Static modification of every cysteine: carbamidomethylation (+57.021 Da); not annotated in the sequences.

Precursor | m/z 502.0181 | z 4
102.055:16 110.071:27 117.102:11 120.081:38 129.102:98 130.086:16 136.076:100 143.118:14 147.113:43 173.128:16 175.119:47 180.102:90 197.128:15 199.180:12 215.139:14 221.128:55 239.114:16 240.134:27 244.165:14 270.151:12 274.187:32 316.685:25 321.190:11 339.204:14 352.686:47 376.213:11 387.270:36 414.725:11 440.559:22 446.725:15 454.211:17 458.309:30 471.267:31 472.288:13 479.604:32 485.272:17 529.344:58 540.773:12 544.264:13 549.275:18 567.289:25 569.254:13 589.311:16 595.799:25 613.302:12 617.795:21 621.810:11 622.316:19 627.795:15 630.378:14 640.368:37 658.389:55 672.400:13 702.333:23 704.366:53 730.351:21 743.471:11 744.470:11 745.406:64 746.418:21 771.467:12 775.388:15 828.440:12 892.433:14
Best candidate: [Gln->pyro-Glu]-QKVDDDRKHEIEAAIVR
Chance of being right: 99%
Modifications: cyclisation to pyroglutamate on the N-terminus; Molecular formula: C85H141N27O29; Mass error: +2.2 ppm; Explained intensity: 29%; Protein: Cullin-3 (CUL3, Q13618); Location: 693-709; Organism: Homo sapiens; Observed mass: 2004.043 Da
Peak annotations: {"529.344": "y5", "658.389": "y6", "175.119": "y1", "387.270": "y3", "274.187": "y2", "479.604": "y12^3", "458.309": "y4", "110.071": "imm H", "240.134": "b2", "617.795": "b10^2", "730.351": "b12-NH3^2", "102.055": "imm E", "589.311": "y15^3", "339.204": "b3", "569.254": "b5", "544.264": "b9-H2O^2", "771.467": "y7", "321.190": "b3-H2O"}

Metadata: Taxonomy: Homo sapiens. Recorded for this sample: strain: primary erythroid progenitor (CFU-E) cells; material: whole cell lysate; clinical group: healthy donor; treatment: unstimulated, growth factor deprived; method: label-free LC-MS/MS, Q Exactive. The proteins were cleaved with trypsin. Peptides were fragmented with HCD.